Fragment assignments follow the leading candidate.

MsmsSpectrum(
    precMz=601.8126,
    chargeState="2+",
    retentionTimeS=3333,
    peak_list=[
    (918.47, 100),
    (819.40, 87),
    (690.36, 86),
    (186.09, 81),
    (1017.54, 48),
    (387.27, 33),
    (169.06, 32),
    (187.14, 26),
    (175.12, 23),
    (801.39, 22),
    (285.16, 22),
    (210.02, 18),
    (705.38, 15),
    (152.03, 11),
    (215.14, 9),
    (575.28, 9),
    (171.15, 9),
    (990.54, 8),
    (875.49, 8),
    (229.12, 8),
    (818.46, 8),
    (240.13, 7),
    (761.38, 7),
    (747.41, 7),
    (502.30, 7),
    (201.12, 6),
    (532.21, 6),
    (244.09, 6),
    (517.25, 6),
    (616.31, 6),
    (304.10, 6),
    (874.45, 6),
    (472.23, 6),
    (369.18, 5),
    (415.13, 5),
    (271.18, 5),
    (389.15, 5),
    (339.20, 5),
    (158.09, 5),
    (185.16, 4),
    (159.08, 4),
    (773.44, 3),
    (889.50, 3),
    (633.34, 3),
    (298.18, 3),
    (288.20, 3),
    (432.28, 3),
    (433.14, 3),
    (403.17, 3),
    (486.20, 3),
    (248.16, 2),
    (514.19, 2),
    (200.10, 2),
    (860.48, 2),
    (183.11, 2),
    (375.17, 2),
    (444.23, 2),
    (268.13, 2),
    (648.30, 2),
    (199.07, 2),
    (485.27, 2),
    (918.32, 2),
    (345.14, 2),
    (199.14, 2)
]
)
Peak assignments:
175.12 y1
288.20 y2
387.27 y3
502.30 y4
633.34 y5
690.36 y6
819.40 y7
918.47 y8
1017.54 y9
186.09 b2
285.16 b3
271.18 y2-NH3
485.27 y4-NH3
616.31 y5-NH3
801.39 y7-H2O
169.06 b2-NH3
268.13 b3-NH3
158.09 a2
171.15 VV-CO internal
199.14 VV internal
201.12 VE-CO internal
229.12 VE internal
304.10 GMD internal
433.14 EGMD internal
Possible peptides:
* GQVVEGMDVIR: 99%
Chemical formula: C50H87N15O17S
Calculated monoisotopic mass: 1201.6125 Da
Error: -1.5 ppm
Share of listed intensity explained: 72%
Cleavages seen: 9 of 10
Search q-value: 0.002
Specificity: one end was not made by the enzyme
Order not shown by the fragments: G1-Q2

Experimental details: The sample: organism: Carassius carassius. The protein sample was treated with trypsin for digestion. The instrument was Q Exactive.